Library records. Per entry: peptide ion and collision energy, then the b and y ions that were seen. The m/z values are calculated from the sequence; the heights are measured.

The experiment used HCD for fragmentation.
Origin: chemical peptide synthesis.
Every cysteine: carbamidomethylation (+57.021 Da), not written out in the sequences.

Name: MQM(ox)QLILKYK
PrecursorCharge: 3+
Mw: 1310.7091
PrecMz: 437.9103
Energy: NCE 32
masses: [905.582, 777.523, 664.439, 648.284, 590.842, 551.355, 535.200, 526.812, 453.295, 438.271, 407.142, 389.265, 332.723, 310.176, 276.181, 260.106, 147.113]
heights: [79, 227, 455, 206, 53, 1000, 442, 125, 15, 524, 168, 15, 55, 884, 44, 288, 385]
label: ["y7", "y6", "y5", "b5", "y9²⁺", "y4", "b4", "y8²⁺", "y7²⁺", "y3", "b3", "y6²⁺", "y5²⁺", "y2", "y4²⁺", "b2", "y1"]

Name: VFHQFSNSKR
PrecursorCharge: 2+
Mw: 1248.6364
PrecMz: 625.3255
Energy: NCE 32
masses: [1075.532, 1003.507, 866.448, 738.389, 591.321, 575.791, 512.262, 504.289, 502.257, 433.728, 384.203, 175.119]
heights: [20, 206, 504, 416, 106, 213, 78, 23, 1000, 40, 309, 146]
label: ["b9", "y8", "y7", "y6", "y5", "y9²⁺", "b4", "y4", "y8²⁺", "y7²⁺", "b3", "y1"]

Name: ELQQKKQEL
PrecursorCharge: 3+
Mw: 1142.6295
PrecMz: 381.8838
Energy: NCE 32
masses: [773.452, 755.441, 645.393, 517.298, 507.801, 451.259, 442.253, 387.229, 378.224, 371.193, 243.134, 132.102]
heights: [79, 80, 220, 246, 169, 182, 665, 72, 339, 301, 647, 1000]
label: ["y6", "b6", "y5", "y4", "y8²⁺", "y7²⁺", "b7²⁺", "y6²⁺", "b6²⁺", "b3", "b2", "y1"]

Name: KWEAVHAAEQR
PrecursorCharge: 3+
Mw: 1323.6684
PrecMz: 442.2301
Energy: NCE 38
masses: [1010.501, 881.459, 810.422, 751.389, 711.353, 614.330, 598.794, 574.294, 515.261, 505.754, 503.257, 447.235, 444.224, 441.233, 432.220, 411.716, 405.714, 376.198, 356.180, 315.182, 303.178, 252.132, 175.119, 158.094, 152.092]
heights: [85, 172, 102, 7, 438, 123, 32, 1000, 46, 51, 547, 5, 26, 70, 140, 22, 71, 91, 844, 48, 958, 6, 543, 133, 4]
label: ["y9", "y8", "y7", "b6", "y6", "b5", "y10²⁺", "y5", "b4", "y9²⁺", "y4", "b8²⁺", "b3", "y8²⁺", "y3", "b7²⁺", "y7²⁺", "b6²⁺", "y6²⁺", "b2", "y2", "y4²⁺", "y1", "b2²⁺", "y2²⁺"]

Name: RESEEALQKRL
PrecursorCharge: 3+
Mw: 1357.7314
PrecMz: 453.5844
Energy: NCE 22
masses: [815.389, 728.478, 702.305, 657.441, 631.268, 601.822, 544.357, 502.226, 472.228, 429.264, 416.298, 408.198, 364.742, 351.656, 329.224, 316.138, 288.203, 272.682]
heights: [150, 80, 794, 244, 916, 39, 717, 307, 33, 315, 300, 69, 1000, 116, 227, 68, 70, 102]
label: ["b7", "y6", "b6", "y5", "b5", "y10²⁺", "y4", "b4", "b8²⁺", "y7²⁺", "y3", "b7²⁺", "y6²⁺", "b6²⁺", "y5²⁺", "b5²⁺", "y2", "y4²⁺"]

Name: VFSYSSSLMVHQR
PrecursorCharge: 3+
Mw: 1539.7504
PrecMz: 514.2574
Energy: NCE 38
masses: [1044.526, 957.493, 870.461, 783.429, 670.345, 539.305, 522.766, 440.236, 334.176, 303.178, 247.144, 175.119]
heights: [931, 549, 645, 425, 983, 684, 84, 827, 61, 285, 212, 1000]
label: ["y9", "y8", "y7", "y6", "y5", "y4", "y9²⁺", "y3", "b3", "y2", "b2", "y1"]

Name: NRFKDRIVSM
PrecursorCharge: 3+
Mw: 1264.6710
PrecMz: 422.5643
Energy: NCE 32
masses: [720.371, 661.342, 558.817, 515.301, 465.767, 418.220, 409.225, 331.174, 271.151, 237.090, 150.058]
heights: [88, 145, 311, 391, 392, 69, 1000, 37, 91, 300, 907]
label: ["y6", "b5", "b9²⁺", "b8²⁺", "b7²⁺", "b3", "b6²⁺", "b5²⁺", "b2", "y2", "y1"]

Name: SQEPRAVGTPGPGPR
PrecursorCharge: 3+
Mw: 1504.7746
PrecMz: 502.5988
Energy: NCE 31
masses: [1080.543, 926.469, 825.421, 768.400, 738.389, 709.879, 669.331, 645.849, 598.294, 581.328, 580.320, 540.775, 532.802, 483.267, 463.738, 426.246, 413.214, 384.704, 345.140, 341.188, 335.169, 329.193, 299.651, 290.664, 272.172, 216.098, 213.627, 175.119]
heights: [15, 240, 122, 42, 84, 23, 36, 521, 17, 1000, 697, 6, 14, 375, 18, 289, 13, 6, 67, 26, 20, 33, 7, 632, 15, 306, 137, 25]
label: ["b11", "b9", "b8", "b7", "y8", "y14²⁺", "b6", "y13²⁺", "b5", "y12²⁺", "y6", "b11²⁺", "y11²⁺", "y5", "b9²⁺", "y4", "b8²⁺", "b7²⁺", "b3", "y7²⁺", "b6²⁺", "y3", "b5²⁺", "y6²⁺", "y2", "b2", "y4²⁺", "y1"]

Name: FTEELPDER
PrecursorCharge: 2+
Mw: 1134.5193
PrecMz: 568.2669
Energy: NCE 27
masses: [988.458, 887.411, 832.372, 758.368, 717.345, 629.325, 620.293, 516.241, 507.209, 494.733, 444.209, 419.188, 378.166, 315.166, 304.162, 258.624, 249.123, 175.119]
heights: [181, 852, 4, 438, 4, 398, 61, 1000, 180, 69, 16, 31, 58, 22, 420, 61, 363, 48]
label: ["y8", "y7", "b7", "y6", "b6", "y5", "b5", "y4", "b4", "y8²⁺", "y7²⁺", "y3", "b3", "y5²⁺", "y2", "y4²⁺", "b2", "y1"]

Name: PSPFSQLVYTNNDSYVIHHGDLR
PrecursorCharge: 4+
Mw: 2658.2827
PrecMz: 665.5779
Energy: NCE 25
masses: [1019.520, 951.958, 902.424, 856.456, 825.740, 820.892, 770.369, 757.388, 734.369, 713.347, 656.326, 644.304, 634.975, 601.952, 598.812, 597.310, 547.597, 513.915, 429.213, 288.203, 185.092]
heights: [46, 158, 1000, 228, 48, 583, 387, 359, 44, 140, 328, 243, 32, 242, 105, 49, 58, 32, 42, 219, 53]
label: ["b9", "y16²⁺", "y15²⁺", "b8", "y21³⁺", "y14²⁺", "y13²⁺", "b7", "y6", "y12²⁺", "y11²⁺", "b6", "y16³⁺", "y15³⁺", "y10²⁺", "y5", "y14³⁺", "y13³⁺", "b4", "y2", "b2"]

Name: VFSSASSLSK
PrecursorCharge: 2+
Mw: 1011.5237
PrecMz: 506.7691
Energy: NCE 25
masses: [913.463, 779.393, 766.394, 679.362, 592.330, 521.293, 492.245, 457.235, 434.261, 421.208, 383.701, 347.229, 340.185, 334.176, 247.144, 234.145, 147.113]
heights: [178, 1, 1000, 146, 116, 70, 5, 70, 15, 6, 9, 10, 1, 46, 320, 19, 10]
label: ["y9", "b8", "y8", "y7", "y6", "y5", "b5", "y9²⁺", "y4", "b4", "y8²⁺", "y3", "y7²⁺", "b3", "b2", "y2", "y1"]

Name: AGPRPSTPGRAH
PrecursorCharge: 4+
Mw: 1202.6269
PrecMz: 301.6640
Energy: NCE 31
masses: [822.422, 725.369, 638.337, 538.291, 537.289, 489.765, 440.236, 383.215, 382.220, 359.197, 319.672, 269.148, 227.114, 156.077, 129.066]
heights: [7, 26, 24, 293, 1000, 27, 462, 57, 67, 16, 22, 544, 57, 175, 153]
label: ["y8", "y7", "y6", "y10²⁺", "y5", "y9²⁺", "y4", "y3", "b4", "y10³⁺", "y6²⁺", "y5²⁺", "y2", "y1", "b2"]

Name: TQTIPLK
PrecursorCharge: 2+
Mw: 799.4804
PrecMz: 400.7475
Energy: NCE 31
masses: [699.440, 571.381, 541.298, 470.334, 444.245, 357.250, 331.161, 260.197, 230.114, 147.113]
heights: [35, 264, 33, 77, 17, 1000, 49, 87, 236, 248]
label: ["y6", "y5", "b5", "y4", "b4", "y3", "b3", "y2", "b2", "y1"]